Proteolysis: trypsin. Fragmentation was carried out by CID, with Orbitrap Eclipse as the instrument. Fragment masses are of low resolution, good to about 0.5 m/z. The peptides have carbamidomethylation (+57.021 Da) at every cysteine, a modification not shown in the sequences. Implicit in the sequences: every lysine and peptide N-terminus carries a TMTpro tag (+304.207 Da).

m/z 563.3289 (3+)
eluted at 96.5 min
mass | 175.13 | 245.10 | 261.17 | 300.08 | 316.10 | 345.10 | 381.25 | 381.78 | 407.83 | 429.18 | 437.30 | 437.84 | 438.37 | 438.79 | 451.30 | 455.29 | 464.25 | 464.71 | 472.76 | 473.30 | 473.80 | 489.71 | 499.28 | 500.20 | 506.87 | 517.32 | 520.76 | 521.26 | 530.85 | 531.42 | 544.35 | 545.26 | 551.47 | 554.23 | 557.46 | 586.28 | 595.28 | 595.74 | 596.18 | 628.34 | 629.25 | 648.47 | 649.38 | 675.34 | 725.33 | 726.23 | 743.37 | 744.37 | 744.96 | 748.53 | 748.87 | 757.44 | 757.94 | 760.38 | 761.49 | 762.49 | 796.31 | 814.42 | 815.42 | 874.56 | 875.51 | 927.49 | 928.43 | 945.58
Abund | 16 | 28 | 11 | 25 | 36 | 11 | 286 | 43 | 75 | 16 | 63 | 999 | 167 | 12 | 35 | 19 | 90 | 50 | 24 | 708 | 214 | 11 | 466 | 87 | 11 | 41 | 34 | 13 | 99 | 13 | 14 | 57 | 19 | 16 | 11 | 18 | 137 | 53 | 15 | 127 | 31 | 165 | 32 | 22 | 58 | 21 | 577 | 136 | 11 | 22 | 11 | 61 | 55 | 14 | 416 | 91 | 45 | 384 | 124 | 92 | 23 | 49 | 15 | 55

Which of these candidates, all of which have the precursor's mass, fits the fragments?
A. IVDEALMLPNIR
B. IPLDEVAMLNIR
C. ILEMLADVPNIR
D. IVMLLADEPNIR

The answer is IVMLLADEPNIR, option D.

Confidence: almost certain, 99%
Peak annotations:
m/z 381.25: b4 2+
m/z 407.83: y7 2+
m/z 437.84: b5 2+
m/z 464.25: y8 2+
m/z 473.30: b6 2+
m/z 499.28: y4
m/z 500.20: y4 13C
m/z 517.32: b2
m/z 520.76: y9 2+
m/z 530.85: b7 2+
m/z 595.28: b8 2+
m/z 628.34: y5
m/z 629.25: y5 13C
m/z 648.47: b3
m/z 649.38: b3 13C
m/z 725.33: y6-H2O
m/z 726.23: y6-H2O 13C
m/z 743.37: y6
m/z 744.37: y6 13C
m/z 748.53: b11-H2O 2+
m/z 757.44: b11 2+
m/z 761.49: b4
m/z 762.49: b4 13C
m/z 814.42: y7
m/z 815.42: y7 13C
m/z 874.56: b5
m/z 875.51: b5 13C
m/z 927.49: y8
m/z 928.43: y8 13C
m/z 945.58: b6